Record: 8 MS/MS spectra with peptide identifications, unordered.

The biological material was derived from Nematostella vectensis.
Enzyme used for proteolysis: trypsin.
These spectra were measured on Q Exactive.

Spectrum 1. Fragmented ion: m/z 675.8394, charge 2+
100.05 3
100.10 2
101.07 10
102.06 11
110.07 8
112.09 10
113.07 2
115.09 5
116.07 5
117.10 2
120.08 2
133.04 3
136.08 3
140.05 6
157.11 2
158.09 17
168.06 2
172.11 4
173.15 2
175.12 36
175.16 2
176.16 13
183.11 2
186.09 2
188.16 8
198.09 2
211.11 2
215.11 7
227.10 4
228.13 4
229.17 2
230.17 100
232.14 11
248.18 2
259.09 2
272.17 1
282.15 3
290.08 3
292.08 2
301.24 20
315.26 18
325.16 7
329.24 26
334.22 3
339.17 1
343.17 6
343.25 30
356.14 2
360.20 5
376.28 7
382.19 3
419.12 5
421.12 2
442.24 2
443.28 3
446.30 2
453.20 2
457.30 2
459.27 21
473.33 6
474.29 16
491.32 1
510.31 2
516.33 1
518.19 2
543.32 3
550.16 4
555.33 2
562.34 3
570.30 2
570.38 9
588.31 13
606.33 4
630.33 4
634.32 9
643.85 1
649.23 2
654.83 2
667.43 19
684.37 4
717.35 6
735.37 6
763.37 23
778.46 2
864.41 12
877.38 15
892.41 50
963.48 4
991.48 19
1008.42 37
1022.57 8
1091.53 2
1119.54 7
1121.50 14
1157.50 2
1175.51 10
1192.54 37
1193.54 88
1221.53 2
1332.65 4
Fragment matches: y1 at 175.12; y2 at 232.14; y3 at 360.20; y4 at 459.27; y5 at 588.31; y6 at 717.35; y7 at 877.38; y8 at 1008.42; b1 at 343.25; b2 at 474.29; b3 at 634.32; b4 at 763.37; b5 at 892.41; b6 at 991.48; b7 at 1119.54; y1-H2O at 157.11; y1-NH3 at 158.09; y2-NH3 at 215.11; y3-NH3 at 343.17; y4-NH3 at 442.24; y5-H2O at 570.30; a1 at 315.26; a2 at 446.30; a3 at 606.33; a4 at 735.37; a5 at 864.41; a6 at 963.48; internal C[Carbamidomethyl]EE at 419.12; internal MC[Carbamidomethyl]E at 421.12; internal C[Carbamidomethyl]EEV at 518.19; internal MC[Carbamidomethyl]EE at 550.16; immonium Q at 101.07; immonium E at 102.06; immonium R-NH3 at 112.09; immonium C(cam) at 133.04; whole tag at 230.17
Likeliest peptide: [TMT6plex]-LMC[Carbamidomethyl]EEVQGR
Probability correct: 99%
Modifications: a TMT 6/10/11-plex tag on the N-terminus and carbamidomethylation on C3; Explained intensity: 57%; Cleavages seen: 8 of 8; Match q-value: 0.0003

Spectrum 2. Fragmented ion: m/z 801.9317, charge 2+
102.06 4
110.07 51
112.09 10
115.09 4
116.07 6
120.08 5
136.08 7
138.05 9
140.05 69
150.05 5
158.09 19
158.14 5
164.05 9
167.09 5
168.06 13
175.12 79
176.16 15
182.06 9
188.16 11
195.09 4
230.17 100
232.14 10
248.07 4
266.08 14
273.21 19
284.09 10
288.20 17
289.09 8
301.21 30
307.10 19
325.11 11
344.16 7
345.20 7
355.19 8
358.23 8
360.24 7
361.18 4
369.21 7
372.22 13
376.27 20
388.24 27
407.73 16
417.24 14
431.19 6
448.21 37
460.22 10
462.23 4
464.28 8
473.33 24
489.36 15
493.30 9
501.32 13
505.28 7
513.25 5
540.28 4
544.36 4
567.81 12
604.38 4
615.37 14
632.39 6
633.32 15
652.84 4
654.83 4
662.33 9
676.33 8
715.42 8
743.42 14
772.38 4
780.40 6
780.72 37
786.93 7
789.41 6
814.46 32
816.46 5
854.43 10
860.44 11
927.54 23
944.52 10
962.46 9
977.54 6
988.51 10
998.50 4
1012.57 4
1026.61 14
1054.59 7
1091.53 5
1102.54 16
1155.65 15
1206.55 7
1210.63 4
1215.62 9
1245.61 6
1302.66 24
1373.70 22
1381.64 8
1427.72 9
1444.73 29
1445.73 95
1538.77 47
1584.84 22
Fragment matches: y1 at 175.12; y3 at 361.18; y4 at 448.21; y6 at 676.33; y7 at 789.41; y8 at 860.44; y9 at 988.51; y10 at 1102.54; y11 at 1215.62; y12 at 1302.66; b1 at 301.21; b2 at 388.24; b3 at 501.32; b4 at 615.37; b5 at 743.42; b6 at 814.46; b7 at 927.54; b8 at 1026.61; b9 at 1155.65; y1-NH3 at 158.09; y3-NH3 at 344.16; y4-NH3 at 431.19; y7-NH3 at 772.38; a1 at 273.21; a2 at 360.24; a3 at 473.33; a5 at 715.42; immonium E at 102.06; immonium R-NH3 at 112.09; whole tag at 230.17
Likeliest peptide: [TMT6plex]-ASINQALVESGER
Probability correct: 90%
Modifications: a TMT 6/10/11-plex tag on the N-terminus; Explained intensity: 40%; Cleavages seen: 11 of 12; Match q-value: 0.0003

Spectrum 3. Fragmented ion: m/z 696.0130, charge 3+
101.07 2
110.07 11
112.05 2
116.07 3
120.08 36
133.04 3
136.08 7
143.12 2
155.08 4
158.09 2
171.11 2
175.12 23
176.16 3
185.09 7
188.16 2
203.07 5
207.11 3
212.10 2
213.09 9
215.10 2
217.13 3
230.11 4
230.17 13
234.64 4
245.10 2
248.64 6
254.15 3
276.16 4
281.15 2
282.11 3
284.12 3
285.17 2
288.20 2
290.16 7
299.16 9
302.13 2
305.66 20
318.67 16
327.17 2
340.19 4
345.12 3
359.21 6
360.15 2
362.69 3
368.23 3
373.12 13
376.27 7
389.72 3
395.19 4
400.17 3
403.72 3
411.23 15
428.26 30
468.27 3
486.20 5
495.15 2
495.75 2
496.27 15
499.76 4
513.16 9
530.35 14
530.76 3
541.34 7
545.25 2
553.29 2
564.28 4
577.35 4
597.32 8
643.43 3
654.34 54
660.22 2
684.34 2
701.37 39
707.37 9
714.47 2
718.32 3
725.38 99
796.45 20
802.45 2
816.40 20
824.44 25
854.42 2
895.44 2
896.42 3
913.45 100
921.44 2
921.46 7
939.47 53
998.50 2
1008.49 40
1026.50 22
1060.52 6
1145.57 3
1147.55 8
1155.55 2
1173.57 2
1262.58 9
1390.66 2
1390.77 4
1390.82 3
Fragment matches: y1 at 175.12; y4 at 428.26; y5 at 541.34; y6 at 701.37; y7 at 816.40; y8 at 913.45; y9 at 1060.52; y9++ at 530.76; y10 at 1147.55; y11 at 1262.58; b1 at 359.21; b2 at 496.27; b2++ at 248.64; b3 at 597.32; b3++ at 299.16; b4 at 654.34; b5 at 725.38; b6 at 824.44; b7 at 939.47; b8 at 1026.50; b9 at 1173.57; y1-NH3 at 158.09; y4-NH3 at 411.23; y6-NH3 at 684.34; y8-H2O at 895.44; y8-NH3 at 896.42; b3-H2O++ at 290.16; b4-H2O++ at 318.67; b5-H2O at 707.37; b6-H2O++ at 403.72; b7-H2O at 921.46; b8-H2O at 1008.49; b9-H2O at 1155.55; a2 at 468.27; a6 at 796.45; a8 at 998.50; internal AV-CO at 143.12; internal PG at 155.08; internal AV at 171.11; internal PD-CO at 185.09; internal DS at 203.07; internal TGA-H2O at 212.10; internal PD at 213.09; internal VD at 215.10; internal TGA at 230.11; internal PGV at 254.15; internal VDS-H2O at 284.12; internal VDS at 302.13; internal FPD at 360.15; internal PDC[Carbamidomethyl] at 373.12; internal PDC[Carbamidomethyl]L at 486.20; immonium H at 110.07; immonium F at 120.08; immonium C(cam) at 133.04; whole tag at 230.17
Likeliest peptide: [TMT6plex]-EHTGAVDSFPDC[Carbamidomethyl]LPGVR
Probability correct: 99%
Modifications: a TMT 6/10/11-plex tag on the N-terminus and carbamidomethylation on C12; Explained intensity: 83%; Cleavages seen: 14 of 16; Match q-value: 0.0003

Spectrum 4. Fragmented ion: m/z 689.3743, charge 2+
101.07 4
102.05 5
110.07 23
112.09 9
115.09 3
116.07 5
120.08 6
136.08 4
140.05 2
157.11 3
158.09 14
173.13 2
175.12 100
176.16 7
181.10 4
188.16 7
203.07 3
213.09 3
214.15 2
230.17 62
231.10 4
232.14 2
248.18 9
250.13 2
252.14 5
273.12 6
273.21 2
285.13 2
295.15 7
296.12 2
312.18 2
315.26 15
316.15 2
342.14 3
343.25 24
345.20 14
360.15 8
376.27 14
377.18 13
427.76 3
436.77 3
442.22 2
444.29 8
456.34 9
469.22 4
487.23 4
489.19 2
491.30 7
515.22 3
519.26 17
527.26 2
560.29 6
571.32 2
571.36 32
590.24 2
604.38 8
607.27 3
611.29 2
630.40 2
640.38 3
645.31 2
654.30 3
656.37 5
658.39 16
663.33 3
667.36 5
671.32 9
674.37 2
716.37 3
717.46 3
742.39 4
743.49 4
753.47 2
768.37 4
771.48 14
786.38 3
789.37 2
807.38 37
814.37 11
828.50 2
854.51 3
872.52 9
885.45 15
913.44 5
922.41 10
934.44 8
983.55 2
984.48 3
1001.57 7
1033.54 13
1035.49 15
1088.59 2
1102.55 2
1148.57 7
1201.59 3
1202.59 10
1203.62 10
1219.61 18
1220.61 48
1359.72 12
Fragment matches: y1 at 175.12; y3 at 377.18; y5 at 607.27; y7 at 807.38; y8 at 922.41; y9 at 1035.49; b1 at 343.25; b2 at 456.34; b3 at 571.36; b4 at 658.39; b5 at 771.48; b6 at 872.52; b7 at 1001.57; b8 at 1088.59; b9 at 1203.62; y1-H2O at 157.11; y1-NH3 at 158.09; y2-NH3 at 273.12; y3-NH3 at 360.15; y4-NH3 at 489.19; y5-NH3 at 590.24; y7-H2O at 789.37; b4-H2O at 640.38; b5-H2O at 753.47; b6-H2O at 854.51; b7-H2O at 983.55; a1 at 315.26; a4 at 630.40; a5 at 743.49; internal DS at 203.07; internal TE-H2O at 213.09; internal TE at 231.10; internal LDS at 316.15; immonium E at 102.05; immonium R-NH3 at 112.09; whole tag at 230.17
Likeliest peptide: [TMT6plex]-LLDSITESDR
Probability correct: 99%
Modifications: a TMT 6/10/11-plex tag on the N-terminus; Explained intensity: 53%; Cleavages seen: 9 of 9; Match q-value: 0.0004

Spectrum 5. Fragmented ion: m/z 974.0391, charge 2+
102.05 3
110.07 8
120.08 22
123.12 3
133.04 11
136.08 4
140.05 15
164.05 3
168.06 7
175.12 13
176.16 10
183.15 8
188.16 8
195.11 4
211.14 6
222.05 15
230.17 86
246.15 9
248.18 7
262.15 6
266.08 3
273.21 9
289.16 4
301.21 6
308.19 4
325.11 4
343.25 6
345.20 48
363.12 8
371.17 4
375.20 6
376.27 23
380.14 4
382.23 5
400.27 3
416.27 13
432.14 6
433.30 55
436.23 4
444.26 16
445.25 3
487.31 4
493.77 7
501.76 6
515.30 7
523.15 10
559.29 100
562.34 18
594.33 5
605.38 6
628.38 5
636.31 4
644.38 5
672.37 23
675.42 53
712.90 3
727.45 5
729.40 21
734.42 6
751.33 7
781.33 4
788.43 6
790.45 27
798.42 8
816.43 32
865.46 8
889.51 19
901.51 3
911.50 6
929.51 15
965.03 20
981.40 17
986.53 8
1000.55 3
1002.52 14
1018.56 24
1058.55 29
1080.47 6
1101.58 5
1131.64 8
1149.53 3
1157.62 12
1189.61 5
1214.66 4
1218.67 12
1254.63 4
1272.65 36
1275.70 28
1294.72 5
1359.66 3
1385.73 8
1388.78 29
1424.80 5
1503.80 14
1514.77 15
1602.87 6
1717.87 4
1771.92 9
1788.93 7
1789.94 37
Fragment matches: y1 at 376.27; y2 at 433.30; y3 at 562.34; y4 at 675.42; y5 at 790.45; y6 at 889.51; y7 at 1018.56; y8 at 1131.64; y9 at 1218.67; y10 at 1275.70; y11 at 1388.78; y12 at 1503.80; y13 at 1602.87; b1 at 345.20; b2 at 444.26; b3 at 559.29; b4 at 672.37; b5 at 729.40; b6 at 816.43; b7 at 929.51; b8 at 1058.55; b9 at 1157.62; b10 at 1272.65; b11 at 1385.73; b12 at 1514.77; y7-H2O at 1000.55; b6-H2O at 798.42; b7-H2O at 911.50; b10-H2O at 1254.63; a2 at 416.27; a4 at 644.38; a6 at 788.43; precursor-H2O++ at 965.03; immonium E at 102.05; whole tag at 230.17
Likeliest peptide: [TMT6plex]-DVDLGSIEVDLEGK[TMT6plex]
Probability correct: 99%
Modifications: a TMT 6/10/11-plex tag on the N-terminus and a TMT 6/10/11-plex tag on K14; Explained intensity: 64%; Cleavages seen: 13 of 13; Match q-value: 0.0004

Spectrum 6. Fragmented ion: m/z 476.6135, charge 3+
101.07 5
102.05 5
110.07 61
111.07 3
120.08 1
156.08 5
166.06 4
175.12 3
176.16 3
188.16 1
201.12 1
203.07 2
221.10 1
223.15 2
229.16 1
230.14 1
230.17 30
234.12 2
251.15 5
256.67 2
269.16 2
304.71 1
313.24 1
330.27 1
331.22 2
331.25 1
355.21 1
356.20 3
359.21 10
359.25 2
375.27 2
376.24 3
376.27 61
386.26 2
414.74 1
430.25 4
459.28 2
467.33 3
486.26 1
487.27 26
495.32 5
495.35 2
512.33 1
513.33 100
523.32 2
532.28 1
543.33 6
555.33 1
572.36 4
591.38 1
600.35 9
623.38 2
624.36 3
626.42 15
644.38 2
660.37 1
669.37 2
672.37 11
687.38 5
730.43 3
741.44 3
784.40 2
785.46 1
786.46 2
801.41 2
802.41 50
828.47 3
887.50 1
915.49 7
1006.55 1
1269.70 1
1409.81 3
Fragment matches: y1 at 376.27; y2 at 513.33; y3 at 626.42; y4 at 741.44; y5 at 828.47; y5++ at 414.74; b1 at 359.21; b2 at 487.27; b3 at 600.35; b4 at 687.38; b5 at 802.41; b6 at 915.49; y1-NH3 at 359.25; y2-H2O at 495.32; b4-H2O at 669.37; b5-H2O at 784.40; a1 at 331.22; a2 at 459.28; a3 at 572.36; a6 at 887.50; internal IS at 201.12; internal SD at 203.07; internal LH-CO at 223.15; internal LH at 251.15; immonium Q at 101.07; immonium E at 102.05; immonium H at 110.07; whole tag at 230.17; immonium H isotope at 111.07
Likeliest peptide: [TMT6plex]-EQISDLHK[TMT6plex]
Probability correct: 99%
Modifications: a TMT 6/10/11-plex tag on the N-terminus and a TMT 6/10/11-plex tag on K8; Explained intensity: 81%; Cleavages seen: 7 of 7; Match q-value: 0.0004

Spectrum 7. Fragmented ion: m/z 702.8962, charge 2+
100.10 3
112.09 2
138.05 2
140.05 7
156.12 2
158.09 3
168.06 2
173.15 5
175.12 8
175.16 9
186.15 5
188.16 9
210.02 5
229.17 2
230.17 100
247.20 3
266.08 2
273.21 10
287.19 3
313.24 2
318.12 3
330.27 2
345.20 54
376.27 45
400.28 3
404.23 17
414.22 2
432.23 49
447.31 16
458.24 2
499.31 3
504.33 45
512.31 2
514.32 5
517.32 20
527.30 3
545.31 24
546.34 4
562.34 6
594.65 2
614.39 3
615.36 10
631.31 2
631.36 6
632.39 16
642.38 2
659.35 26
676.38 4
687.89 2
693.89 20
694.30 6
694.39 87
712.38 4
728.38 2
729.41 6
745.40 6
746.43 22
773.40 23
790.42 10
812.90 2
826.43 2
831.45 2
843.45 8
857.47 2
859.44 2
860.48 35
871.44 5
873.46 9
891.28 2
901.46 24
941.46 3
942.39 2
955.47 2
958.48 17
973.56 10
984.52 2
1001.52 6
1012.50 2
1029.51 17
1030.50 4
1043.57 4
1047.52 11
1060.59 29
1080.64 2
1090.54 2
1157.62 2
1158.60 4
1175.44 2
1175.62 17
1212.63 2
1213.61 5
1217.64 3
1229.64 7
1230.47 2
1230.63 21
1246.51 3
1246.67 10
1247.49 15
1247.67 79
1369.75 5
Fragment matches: y1 at 376.27; y2 at 447.31; y3 at 504.33; y4 at 632.39; y5 at 746.43; y6 at 860.48; y7 at 973.56; y8 at 1060.59; b1 at 345.20; b2 at 432.23; b3 at 545.31; b4 at 659.35; b5 at 773.40; b6 at 901.46; b7 at 958.48; b8 at 1029.51; y4-NH3 at 615.36; y5-NH3 at 729.41; y6-NH3 at 843.45; y8-NH3 at 1043.57; b2-H2O at 414.22; b3-H2O at 527.30; b7-NH3 at 941.46; b8-NH3 at 1012.50; a2 at 404.23; a3 at 517.32; a4 at 631.36; a5 at 745.40; a6 at 873.46; a8 at 1001.52; precursor-H2O++ at 693.89; precursor-NH3++ at 694.39; whole tag at 230.17
Likeliest peptide: [TMT6plex]-DSINNQGAK[TMT6plex]
Probability correct: 99%
Modifications: a TMT 6/10/11-plex tag on the N-terminus and a TMT 6/10/11-plex tag on K9; Explained intensity: 67%; Cleavages seen: 8 of 8; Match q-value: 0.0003

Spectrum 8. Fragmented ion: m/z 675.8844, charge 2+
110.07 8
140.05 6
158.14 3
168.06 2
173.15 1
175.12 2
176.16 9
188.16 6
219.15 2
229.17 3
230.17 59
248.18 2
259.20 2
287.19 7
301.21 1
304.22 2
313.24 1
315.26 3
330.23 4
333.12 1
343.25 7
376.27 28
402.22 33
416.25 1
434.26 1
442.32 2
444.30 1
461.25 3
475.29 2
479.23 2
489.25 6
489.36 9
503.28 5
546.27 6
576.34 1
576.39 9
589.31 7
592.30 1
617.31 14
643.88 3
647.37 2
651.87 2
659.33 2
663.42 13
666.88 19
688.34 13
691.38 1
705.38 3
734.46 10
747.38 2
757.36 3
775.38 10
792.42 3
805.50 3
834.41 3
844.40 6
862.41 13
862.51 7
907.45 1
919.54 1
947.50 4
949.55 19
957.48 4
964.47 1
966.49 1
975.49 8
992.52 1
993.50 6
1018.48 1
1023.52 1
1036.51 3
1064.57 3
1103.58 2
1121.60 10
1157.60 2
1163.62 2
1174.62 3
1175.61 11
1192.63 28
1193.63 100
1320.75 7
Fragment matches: y1 at 376.27; y2 at 489.36; y3 at 576.39; y4 at 663.42; y5 at 734.46; y6 at 805.50; y7 at 862.51; y8 at 949.55; y9 at 1064.57; b1 at 287.19; b2 at 402.22; b3 at 489.25; b4 at 546.27; b5 at 617.31; b6 at 688.34; b7 at 775.38; b8 at 862.41; b9 at 975.49; b7-H2O at 757.36; b8-H2O at 844.40; b9-H2O at 957.48; a1 at 259.20; a3 at 461.25; a5 at 589.31; a7 at 747.38; a8 at 834.41; a9 at 947.50; precursor-H2O++ at 666.88; whole tag at 230.17
Likeliest peptide: [TMT6plex]-GDSGAASSLK[TMT6plex]
Probability correct: 99%
Modifications: a TMT 6/10/11-plex tag on the N-terminus and a TMT 6/10/11-plex tag on K10; Explained intensity: 54%; Cleavages seen: 9 of 9; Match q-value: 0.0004